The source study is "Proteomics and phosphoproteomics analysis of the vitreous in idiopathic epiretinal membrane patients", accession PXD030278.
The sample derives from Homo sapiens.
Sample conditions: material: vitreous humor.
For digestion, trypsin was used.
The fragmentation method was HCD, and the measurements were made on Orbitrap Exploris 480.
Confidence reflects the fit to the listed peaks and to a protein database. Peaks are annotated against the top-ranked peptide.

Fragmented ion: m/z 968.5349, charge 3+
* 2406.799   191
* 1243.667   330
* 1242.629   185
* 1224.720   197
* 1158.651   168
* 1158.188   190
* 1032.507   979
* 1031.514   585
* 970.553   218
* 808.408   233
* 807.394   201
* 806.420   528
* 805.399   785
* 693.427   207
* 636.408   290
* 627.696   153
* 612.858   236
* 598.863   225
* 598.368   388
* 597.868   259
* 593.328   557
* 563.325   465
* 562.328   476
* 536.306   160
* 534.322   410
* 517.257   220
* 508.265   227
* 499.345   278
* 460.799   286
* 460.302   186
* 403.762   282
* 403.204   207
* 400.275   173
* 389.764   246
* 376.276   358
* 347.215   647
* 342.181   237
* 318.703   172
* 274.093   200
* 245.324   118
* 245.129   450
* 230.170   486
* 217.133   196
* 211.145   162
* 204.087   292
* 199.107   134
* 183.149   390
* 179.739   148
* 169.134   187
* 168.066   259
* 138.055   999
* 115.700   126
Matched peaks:
230.170,whole tag
318.703,b4 2+
342.181,internal PFP
347.215,b5 2+
376.276,y1
400.275,b2
403.204,y5 2+
403.762,b6 2+
460.302,b7 2+
499.345,b3
536.306,y2
562.328,b9 2+
593.328,y3
636.408,b4
693.427,b5
805.399,y5
1031.514,y7
1243.667,y21-H2O 2+
Candidate peptides:
1. [+229.1629]-AVVHGILM[+15.9949]GVPVPFPIPEPDGC[+57.0215]K[+229.1629]: confident
PTMs: a TMT 6/10/11-plex tag on the N-terminus, oxidation on M8, carbamidomethylation on C22 and a TMT 6/10/11-plex tag on K23 | Calculated monoisotopic mass: 2902.5855 Da | Precursor error: -0.9 ppm | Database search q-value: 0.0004 | Protein: NPC intracellular cholesterol transporter 2 (NPC2, P61916) | Species: Homo sapiens | Neutral mass: 2902.583 Da